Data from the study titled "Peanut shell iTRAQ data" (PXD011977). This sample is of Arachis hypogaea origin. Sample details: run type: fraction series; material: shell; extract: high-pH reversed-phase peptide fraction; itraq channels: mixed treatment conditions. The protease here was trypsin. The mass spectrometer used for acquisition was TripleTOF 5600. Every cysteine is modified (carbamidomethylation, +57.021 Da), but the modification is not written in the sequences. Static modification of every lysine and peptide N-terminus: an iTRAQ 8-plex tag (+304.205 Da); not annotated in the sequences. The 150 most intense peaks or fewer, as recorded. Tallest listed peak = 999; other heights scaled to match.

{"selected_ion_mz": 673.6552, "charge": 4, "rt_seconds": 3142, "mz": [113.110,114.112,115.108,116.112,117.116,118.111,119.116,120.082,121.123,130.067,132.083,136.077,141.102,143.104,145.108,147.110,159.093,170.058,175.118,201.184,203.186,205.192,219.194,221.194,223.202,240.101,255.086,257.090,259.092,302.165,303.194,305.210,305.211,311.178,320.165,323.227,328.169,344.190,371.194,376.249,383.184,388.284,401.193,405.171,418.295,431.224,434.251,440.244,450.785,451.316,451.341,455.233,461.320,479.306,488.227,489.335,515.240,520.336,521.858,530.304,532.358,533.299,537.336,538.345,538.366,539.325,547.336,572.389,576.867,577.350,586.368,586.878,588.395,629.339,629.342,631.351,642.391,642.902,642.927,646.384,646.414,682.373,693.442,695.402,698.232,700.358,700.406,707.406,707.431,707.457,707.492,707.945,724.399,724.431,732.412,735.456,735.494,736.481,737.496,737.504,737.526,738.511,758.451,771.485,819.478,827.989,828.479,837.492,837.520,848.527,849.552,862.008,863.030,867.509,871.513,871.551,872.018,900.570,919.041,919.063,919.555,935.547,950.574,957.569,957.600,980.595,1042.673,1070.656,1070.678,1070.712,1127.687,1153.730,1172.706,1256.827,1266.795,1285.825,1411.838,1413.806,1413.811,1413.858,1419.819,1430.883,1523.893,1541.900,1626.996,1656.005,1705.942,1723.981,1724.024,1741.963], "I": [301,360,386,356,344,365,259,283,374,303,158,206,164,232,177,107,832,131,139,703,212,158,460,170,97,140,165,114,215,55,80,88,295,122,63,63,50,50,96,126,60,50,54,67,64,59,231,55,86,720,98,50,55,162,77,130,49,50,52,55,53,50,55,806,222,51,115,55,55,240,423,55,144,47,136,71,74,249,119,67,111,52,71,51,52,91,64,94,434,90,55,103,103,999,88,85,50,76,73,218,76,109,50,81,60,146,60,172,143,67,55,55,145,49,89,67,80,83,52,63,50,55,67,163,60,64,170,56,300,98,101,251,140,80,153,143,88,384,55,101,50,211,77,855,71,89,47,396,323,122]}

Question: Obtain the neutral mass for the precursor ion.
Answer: Applying (m/z − 1.00728) × 4 yields 2690.592 Da.

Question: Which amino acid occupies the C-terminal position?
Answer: Lysine, K.

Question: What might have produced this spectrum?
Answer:
1. KYGLTLEQLSLLWSK	0.99

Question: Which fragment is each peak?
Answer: 113.11 reporter ion, 114.11 reporter ion, 115.11 reporter ion, 116.11 reporter ion, 117.12 reporter ion, 118.11 reporter ion, 119.12 reporter ion, 121.12 reporter ion, 136.08 imm Y, 159.09 imm W, 305.21 cleaved tag, 371.19 internal LEQ, 450.79 b_2^2, 451.32 y_1, 479.31 b_3^2, 520.34 y_2-H2O, 538.35 y_2, 577.35 b_5-H2O^2, 586.37 b_5^2, 642.90 b_6^2, 695.40 y_9-H2O^2, 707.41 y_3-NH3, 707.43 b_7^2, 724.43 y_3, 737.50 b_1, 738.51 b_1+i, 819.48 b_9-NH3^2, 827.99 b_9^2, 837.52 y_4, 871.51 b_10^2, 872.02 b_10^2+i, 900.57 b_2, 919.06 b_11-H2O^2, 950.57 y_5, 957.60 b_3, 1070.68 b_4, 1153.73 b_5-H2O, 1266.80 b_6-H2O, 1413.86 b_7, 1523.89 b_8-H2O, 1541.90 b_8, 1724.02 b_10-H2O

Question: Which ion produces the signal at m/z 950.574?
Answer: The m/z 950.574 peak is y_5, meaning the last 5 residues (LLWSK), charge 1+.

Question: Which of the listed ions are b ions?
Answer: b1, b2, b3, b4, b5, b6, b7, b8, b9 and b10.